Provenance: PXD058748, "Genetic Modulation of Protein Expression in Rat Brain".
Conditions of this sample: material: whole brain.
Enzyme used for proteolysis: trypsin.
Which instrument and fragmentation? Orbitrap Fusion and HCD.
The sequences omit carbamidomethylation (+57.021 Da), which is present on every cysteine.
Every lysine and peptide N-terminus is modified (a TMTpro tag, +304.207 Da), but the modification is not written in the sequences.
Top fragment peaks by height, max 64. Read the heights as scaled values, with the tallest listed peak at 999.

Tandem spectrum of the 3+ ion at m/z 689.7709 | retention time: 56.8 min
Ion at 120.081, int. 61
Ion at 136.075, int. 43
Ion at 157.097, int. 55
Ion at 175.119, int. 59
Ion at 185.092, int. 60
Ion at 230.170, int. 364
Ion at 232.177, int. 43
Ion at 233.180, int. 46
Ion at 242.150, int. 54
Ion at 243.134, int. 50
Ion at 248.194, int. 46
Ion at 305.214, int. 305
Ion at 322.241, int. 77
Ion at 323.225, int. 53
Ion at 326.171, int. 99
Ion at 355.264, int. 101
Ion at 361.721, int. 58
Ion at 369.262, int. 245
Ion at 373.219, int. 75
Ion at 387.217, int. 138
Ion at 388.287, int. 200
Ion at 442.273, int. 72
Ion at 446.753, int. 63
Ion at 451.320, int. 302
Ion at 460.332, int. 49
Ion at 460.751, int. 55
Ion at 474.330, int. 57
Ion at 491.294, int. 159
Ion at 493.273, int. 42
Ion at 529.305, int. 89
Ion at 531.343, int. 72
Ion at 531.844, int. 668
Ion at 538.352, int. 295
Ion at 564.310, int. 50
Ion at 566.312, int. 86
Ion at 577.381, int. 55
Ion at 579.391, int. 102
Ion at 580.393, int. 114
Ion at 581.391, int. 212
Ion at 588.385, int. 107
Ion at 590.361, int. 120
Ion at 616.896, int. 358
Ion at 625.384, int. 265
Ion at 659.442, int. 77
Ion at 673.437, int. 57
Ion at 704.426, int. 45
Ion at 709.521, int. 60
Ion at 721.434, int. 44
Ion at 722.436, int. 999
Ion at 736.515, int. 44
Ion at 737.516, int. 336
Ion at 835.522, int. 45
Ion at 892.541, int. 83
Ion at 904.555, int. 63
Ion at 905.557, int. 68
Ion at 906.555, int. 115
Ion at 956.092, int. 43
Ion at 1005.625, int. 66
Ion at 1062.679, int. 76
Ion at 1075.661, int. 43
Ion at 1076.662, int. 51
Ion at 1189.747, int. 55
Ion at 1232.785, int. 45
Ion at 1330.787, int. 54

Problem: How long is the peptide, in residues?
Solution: The peptide has 11 residues.

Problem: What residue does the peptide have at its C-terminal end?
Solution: Lysine, K.

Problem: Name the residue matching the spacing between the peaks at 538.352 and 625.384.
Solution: The spacing comes out at 87.032. That corresponds to serine (S), residue mass 87.032.

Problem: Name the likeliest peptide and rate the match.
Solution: KPLDIGLPSSK
P(correct): 99%
Not ruled out: none found

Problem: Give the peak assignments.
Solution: int PS-CO at 157.097; int PS at 185.092; tag ion at 305.214; int PLD at 326.171; y4++ at 361.721; b1++ at 369.262; y1+ at 451.320; b3++ at 474.330; b4++ at 531.844; y2+ at 538.352; b5++ at 588.385; b6++ at 616.896; y3+ at 625.384; b7++ at 673.437; y4-H2O+ at 704.426; a1+ at 709.521; y4+ at 722.436; b1+ at 737.516; y5+ at 835.522; y6+ at 892.541; y7+ at 1005.625; b4+ at 1062.679; b6+ at 1232.785; y10+ at 1330.787

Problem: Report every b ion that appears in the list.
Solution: b1, b3, b4, b5, b6 and b7.

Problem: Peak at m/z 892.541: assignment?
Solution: The peak at m/z 892.541 is y6+: the last 6 residues (GLPSSK), charge 1+.

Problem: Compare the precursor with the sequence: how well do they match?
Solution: The calculated value is m/z 689.7713, and the resulting error is -0.6 ppm.